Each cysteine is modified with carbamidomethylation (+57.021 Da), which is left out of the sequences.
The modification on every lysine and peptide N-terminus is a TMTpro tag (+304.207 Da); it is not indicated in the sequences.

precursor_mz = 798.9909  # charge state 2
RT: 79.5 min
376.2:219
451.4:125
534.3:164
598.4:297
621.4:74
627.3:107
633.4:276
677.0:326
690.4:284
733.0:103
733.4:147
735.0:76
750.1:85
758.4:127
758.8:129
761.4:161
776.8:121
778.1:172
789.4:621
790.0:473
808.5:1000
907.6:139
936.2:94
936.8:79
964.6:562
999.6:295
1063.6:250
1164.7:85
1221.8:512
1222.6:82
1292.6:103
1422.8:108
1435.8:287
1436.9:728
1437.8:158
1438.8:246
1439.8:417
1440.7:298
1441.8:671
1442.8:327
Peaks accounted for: b1 (376.2) | b3 (534.3) | y6 (598.4) | b4 (633.4) | b5 (690.4) | a6 (761.4) | b6 (789.4) | p-H2O++ (790.0) | y8 (808.5) | y9 (907.6) | y10 (964.6) | b8 (999.6) | y11 (1063.6) | y12 (1164.7) | y13 (1221.8) | y13 M+1 (1222.6) | b13 (1422.8)
Possible peptides:
- AGTVGVPLPGVGLR	99%
Modified residues: only the fixed ones | Formula: C66[13C]7H126N18[15N]2O19 | Calculated mass: 1595.9684 Da | Intensity explained: 52% | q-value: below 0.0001 | Protein match: Putative fatty acid synthase (KY5_2506, A0A291Q7X1) | Location: 301-314 | Taxon: Streptomyces formicae | Measured neutral mass: 1595.967 Da

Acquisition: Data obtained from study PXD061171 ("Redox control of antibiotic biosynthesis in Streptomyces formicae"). The sample derives from Streptomyces formicae. Experimental condition: material: whole-cell biomass; medium: SFM agar; time: 5 days growth. Proteins were subjected to digestion with trypsin. Spectra were acquired by CID fragmentation; the instrument was Orbitrap Eclipse. Low-resolution MS/MS; allow 0.5 m/z on fragment masses.